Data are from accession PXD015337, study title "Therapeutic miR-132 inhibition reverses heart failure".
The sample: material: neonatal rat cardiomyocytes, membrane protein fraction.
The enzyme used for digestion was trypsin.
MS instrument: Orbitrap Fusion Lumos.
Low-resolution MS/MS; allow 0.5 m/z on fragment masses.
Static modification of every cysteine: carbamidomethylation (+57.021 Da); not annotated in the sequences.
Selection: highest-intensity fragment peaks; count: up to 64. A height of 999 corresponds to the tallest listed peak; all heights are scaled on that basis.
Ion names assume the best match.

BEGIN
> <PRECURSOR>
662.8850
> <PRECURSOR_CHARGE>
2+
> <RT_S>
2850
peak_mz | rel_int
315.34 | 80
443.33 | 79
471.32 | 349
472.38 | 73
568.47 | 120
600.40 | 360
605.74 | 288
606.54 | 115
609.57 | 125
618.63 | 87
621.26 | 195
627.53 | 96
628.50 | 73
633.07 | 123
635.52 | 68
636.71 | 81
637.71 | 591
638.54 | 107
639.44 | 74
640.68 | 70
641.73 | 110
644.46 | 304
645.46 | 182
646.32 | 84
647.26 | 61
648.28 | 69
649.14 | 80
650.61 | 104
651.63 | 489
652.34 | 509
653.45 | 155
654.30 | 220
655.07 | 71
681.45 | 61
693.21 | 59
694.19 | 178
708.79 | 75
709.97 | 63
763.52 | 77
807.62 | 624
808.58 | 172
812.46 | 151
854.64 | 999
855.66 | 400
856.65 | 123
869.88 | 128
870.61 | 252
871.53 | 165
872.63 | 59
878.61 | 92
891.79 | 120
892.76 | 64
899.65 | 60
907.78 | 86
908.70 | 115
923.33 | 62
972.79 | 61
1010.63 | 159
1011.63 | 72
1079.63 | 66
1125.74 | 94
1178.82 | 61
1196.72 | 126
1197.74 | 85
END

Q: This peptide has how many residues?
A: Number of residues: 13.

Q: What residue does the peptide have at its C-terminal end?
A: Lysine [K].

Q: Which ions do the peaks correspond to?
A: b(3) (315.34); a(5) (443.33); b(5) (471.32); b(5) iso1 (472.38); b(6) (568.47); y(6) (644.46); b(7) (681.45); y(8) (854.64); y(8) iso1 (855.66); y(10) (1010.63); y(10) iso1 (1011.63); b(11) (1079.63); y(11) (1125.74); y(12) (1196.72); y(12) iso1 (1197.74)

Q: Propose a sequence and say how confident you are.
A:
1. KADGVPLPIGMVK [confident, 99%]

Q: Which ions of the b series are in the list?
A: b3, b5, b6, b7 and b11.

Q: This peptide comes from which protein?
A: Intercellular adhesion molecule 1 (Icam1, Q00238), residues 445 to 457.

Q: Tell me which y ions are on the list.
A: y6, y8, y10, y11 and y12.

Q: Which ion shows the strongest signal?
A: That peak, m/z 854.64, is y(8): the last 8 residues (PLPIGMVK), charge 1+.